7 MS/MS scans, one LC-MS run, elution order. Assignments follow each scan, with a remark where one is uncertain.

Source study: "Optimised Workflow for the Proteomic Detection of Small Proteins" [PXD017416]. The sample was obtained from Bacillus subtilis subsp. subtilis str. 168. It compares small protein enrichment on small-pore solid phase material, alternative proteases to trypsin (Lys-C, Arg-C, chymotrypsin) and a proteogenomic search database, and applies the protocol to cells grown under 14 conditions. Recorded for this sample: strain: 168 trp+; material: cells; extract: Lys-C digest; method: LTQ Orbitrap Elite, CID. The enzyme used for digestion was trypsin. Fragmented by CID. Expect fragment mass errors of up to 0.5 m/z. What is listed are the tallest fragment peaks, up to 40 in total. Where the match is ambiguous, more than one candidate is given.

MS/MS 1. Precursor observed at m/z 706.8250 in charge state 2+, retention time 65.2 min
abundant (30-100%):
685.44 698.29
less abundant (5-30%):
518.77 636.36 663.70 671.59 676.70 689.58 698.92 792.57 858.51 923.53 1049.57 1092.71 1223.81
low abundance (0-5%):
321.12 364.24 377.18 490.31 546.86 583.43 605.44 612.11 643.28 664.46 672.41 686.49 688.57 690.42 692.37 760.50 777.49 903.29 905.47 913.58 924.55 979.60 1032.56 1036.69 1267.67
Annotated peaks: 364.24 = y3 +C(cam)GK | 636.36 = y6 +SGQ | 792.57 = y7 +R | 923.53 = y8 +M | 1036.69 = y9 +L | 518.77 = y9^2 | 583.43 = y10^2 +E | 377.18 = b3 +(carb)-GFE | 490.31 = b4 +L | 777.49 = b6 +MR | 1049.57 = b9 +SGQ | 905.47 = y8-H2O | 760.50 = b6-NH3 | 1032.56 = b9-NH3 | 698.29 = prec-H2O^2 | 924.55 = y8 isotope
Peptide candidates:
  (carb)-GFELMRSGQC(cam)GK - 0.85
Protein's organism: Bacillus subtilis

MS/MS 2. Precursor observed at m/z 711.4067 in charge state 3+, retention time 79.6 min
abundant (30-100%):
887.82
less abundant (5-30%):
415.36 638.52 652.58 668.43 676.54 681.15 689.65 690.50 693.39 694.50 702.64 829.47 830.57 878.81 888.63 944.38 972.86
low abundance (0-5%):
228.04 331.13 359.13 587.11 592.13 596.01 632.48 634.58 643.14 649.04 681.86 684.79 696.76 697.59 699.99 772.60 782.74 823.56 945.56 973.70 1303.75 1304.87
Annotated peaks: 829.47 = y7 | 415.36 = y7^2 | 782.74 = y15^2 | 887.82 = y17^2 +PL | 592.13 = y17^3 | 944.38 = y18^2 +L | 972.86 = y19^2 +G | 359.13 = b4 | 668.43 = b7 +PLV | 596.01 = b13^2 | 1303.75 = b14 +I | 652.58 = b14^2 | 228.04 = b3-H2O | 830.57 = y7 isotope | 1304.87 = b14 isotope
Peptide candidates:
  STGLPLVLHGGTGIPTAD(cam)IKK - 0.25
  STGLPLVLHGGTGIPTADIK(cam)K - 0.10

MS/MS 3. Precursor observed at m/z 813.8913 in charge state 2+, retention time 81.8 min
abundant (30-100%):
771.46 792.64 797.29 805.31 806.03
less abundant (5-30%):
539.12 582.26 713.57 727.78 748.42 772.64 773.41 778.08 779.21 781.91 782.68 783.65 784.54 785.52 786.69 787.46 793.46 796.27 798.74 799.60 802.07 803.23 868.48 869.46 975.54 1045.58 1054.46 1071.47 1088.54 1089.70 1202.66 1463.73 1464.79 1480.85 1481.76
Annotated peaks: no assignments
Peptide candidates: unidentified

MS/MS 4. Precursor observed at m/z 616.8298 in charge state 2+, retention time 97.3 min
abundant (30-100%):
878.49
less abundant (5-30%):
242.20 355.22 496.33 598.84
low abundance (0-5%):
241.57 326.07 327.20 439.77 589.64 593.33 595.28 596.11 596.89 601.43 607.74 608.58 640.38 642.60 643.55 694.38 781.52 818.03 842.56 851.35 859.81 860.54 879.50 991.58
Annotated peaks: 496.33 = y4 | 593.33 = y5 +P | 694.38 = y6 +T | 781.52 = y7 +S | 878.49 = y8 +P | 439.77 = y8^2 | 991.58 = y9 +I | 242.20 = b2 +(carb)-VV | 355.22 = b3 +I | 640.38 = b6 +PST | 860.54 = y8-H2O | 327.20 = a3 | 879.50 = y8 isotope
Peptide candidates:
  (carb)-VVIPSTPYDAK - 0.85
Protein's organism: Bacillus subtilis

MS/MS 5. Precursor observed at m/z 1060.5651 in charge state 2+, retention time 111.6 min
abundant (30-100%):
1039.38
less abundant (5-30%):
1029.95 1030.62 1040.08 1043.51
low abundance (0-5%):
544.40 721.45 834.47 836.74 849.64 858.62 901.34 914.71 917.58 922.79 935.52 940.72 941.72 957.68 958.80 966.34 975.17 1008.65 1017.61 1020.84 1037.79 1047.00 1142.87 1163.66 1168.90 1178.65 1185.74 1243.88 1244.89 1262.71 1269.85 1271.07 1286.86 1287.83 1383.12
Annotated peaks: 544.40 = y5 | 957.68 = y8 +ELK(carb) | 1286.86 = y11 +TID | 834.47 = b7 | 1163.66 = b10 +TID | 940.72 = y8-NH3 | 917.58 = b8-H2O | 1030.62 = b9-H2O | 941.72 = y8-NH3 isotope | 958.80 = y8 isotope | 1287.83 = y11 isotope
Peptide candidates:
  YLEGEEITIDELK(carb)AGIRK - 0.35

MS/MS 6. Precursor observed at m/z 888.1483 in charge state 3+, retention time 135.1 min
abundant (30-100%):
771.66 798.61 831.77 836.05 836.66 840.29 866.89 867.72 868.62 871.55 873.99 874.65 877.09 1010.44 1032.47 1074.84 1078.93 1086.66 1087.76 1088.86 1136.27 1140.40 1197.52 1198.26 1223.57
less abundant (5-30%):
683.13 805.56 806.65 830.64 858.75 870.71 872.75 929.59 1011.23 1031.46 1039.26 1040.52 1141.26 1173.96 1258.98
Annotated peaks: 1086.66 = y11 | 771.66 = y15^2 | 840.29 = y16^2 +H | 1010.44 = y19^2 +NIL | 1074.84 = y20^2 +E | 1140.40 = y21^2 +M | 1197.52 = y22^2 +N | 798.61 = y22^3 | 871.55 = b7 | 683.13 = b11^2 | 1039.26 = b18^2 | 1173.96 = b21^2 +VVA | 1223.57 = b22^2 +V | 1258.98 = b23^2 +A
Peptide candidates:
  (carb)-LLNMENILHSRVIGQDEAVVAVAK - 0.85
Protein's organism: Bacillus subtilis

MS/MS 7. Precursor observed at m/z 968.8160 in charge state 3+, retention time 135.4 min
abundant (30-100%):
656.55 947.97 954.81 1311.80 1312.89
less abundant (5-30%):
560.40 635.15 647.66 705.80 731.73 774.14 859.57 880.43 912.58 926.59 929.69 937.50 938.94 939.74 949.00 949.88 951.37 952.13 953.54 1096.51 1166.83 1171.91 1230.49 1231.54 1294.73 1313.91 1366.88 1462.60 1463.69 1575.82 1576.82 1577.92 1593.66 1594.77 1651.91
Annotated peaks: 560.40 = y5 | 859.57 = y7 +QK(carb) | 1311.80 = y11 | 656.55 = y11^2 | 951.37 = y16^2 | 635.15 = y16^3 | 1166.83 = y20^2 | 912.58 = y23^3 +IEC(cam) | 1230.49 = b11 | 1593.66 = b14 +YSI | 1294.73 = y11-NH3 | 1462.60 = b13-H2O | 1463.69 = b13-NH3 | 1575.82 = b14-H2O | 731.73 = y6 or b13-H2O^2 | 1312.89 = y11 isotope | 1576.82 = b14-H2O isotope
Peptide candidates:
  AVIEC(cam)EDADNLYSIPLELQK(carb)QGLDK - 0.40